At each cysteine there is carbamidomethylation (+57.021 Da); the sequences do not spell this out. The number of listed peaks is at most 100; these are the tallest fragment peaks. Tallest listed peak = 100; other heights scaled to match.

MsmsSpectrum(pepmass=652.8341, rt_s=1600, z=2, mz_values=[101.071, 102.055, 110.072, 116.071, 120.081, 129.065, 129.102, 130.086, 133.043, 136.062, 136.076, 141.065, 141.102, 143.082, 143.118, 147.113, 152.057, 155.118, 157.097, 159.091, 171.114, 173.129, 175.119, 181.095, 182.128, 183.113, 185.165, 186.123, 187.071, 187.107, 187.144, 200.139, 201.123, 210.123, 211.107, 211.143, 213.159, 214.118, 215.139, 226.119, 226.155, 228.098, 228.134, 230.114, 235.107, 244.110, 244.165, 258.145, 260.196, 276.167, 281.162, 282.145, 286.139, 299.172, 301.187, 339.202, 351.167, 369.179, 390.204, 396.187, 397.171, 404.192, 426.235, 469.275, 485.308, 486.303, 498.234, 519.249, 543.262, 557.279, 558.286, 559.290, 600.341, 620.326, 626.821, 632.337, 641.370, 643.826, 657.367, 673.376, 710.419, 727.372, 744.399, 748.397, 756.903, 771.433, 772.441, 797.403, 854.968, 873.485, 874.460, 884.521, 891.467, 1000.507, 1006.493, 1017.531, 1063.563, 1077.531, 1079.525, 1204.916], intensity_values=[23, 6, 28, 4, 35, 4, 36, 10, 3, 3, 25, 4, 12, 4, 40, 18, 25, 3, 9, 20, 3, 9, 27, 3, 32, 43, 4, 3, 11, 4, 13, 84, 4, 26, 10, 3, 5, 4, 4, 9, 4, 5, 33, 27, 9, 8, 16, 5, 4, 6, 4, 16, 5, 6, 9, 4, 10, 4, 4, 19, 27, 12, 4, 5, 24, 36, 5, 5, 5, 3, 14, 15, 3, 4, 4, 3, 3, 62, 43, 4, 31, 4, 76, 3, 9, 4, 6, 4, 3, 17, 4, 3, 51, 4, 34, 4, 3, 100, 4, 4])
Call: QVADFSGNPLTR
Match confidence: secure, 99%
Lower-ranked matches: none found
Mods: none
Bond coverage: 9 of 11
Annotated peaks: 1077.53: y10; 200.14: a2; 744.40: y7; 643.83: precursor-H2O++; 891.47: y8; 657.37: y6; 143.12: internal-VA-CO; 486.30: y4; 120.08: Imm-F; 1006.49: y9; 228.13: b2; 397.17: b4-NH3; 175.12: y1; 210.12: b2-H2O; 101.07: a1; 396.19: b4-H2O; 282.15: b3-NH3; 187.14: internal-LT-CO; 187.07: internal-AD; 211.11: b2-NH3; 235.11: internal-FS; 276.17: y2; 299.17: b3; 286.14: internal-VAD; 469.28: y4-NH3; 281.16: b3-H2O; 426.24: internal-NPLT; 215.14: internal-LT; 727.37: y7-NH3; 171.11: internal-VA; 600.34: y5; 211.14: internal-PL

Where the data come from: The analysed material came from Homo sapiens. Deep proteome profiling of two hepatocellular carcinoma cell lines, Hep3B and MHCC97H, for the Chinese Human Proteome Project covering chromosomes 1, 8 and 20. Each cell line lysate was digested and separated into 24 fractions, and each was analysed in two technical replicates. Sample details: run type: fraction series; strain: Hep3B; material: cells; health: hepatocellular carcinoma; method: Q Exactive, data-dependent LC-MS/MS; fraction: fraction 6. Fragment ions were generated by HCD.